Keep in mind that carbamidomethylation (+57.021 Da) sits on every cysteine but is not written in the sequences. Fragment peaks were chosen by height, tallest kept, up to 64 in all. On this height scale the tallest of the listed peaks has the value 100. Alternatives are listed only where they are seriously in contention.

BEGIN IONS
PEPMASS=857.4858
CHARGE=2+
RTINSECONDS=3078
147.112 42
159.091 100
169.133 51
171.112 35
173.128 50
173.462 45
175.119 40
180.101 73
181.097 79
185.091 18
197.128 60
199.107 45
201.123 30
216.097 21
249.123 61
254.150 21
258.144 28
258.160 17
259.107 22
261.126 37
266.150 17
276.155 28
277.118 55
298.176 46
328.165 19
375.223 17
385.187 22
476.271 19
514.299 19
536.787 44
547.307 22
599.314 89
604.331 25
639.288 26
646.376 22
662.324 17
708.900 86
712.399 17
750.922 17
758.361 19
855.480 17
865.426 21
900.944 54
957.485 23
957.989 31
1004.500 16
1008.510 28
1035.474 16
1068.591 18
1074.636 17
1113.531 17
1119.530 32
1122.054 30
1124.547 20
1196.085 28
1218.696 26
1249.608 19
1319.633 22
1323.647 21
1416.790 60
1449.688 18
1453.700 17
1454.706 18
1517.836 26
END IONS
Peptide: VPTPTGSTTILVATVEK [very high, 99%]
PTMs: none
Molecular formula: C76H132N18O26
Bond coverage: 10 of 16
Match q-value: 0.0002
Residues the ladder does not order: V1-P2, P4-T5, G6-S7, T8-L11
Assignments:
147.112 y1+
169.133 a2+
197.128 b2+
258.144 y2-H2O+
276.155 y2+
298.176 b3+
375.223 y3+
476.271 y4+
547.307 y5+
646.376 y6+
708.900 y14++
1068.591 b11+
1074.636 y10+
1218.696 y12+
1416.790 y14+
1517.836 y15+

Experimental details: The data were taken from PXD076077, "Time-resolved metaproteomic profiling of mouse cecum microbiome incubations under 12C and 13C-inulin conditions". Proteins were subjected to digestion with trypsin. Instrument = Orbitrap Fusion; fragmentation = HCD.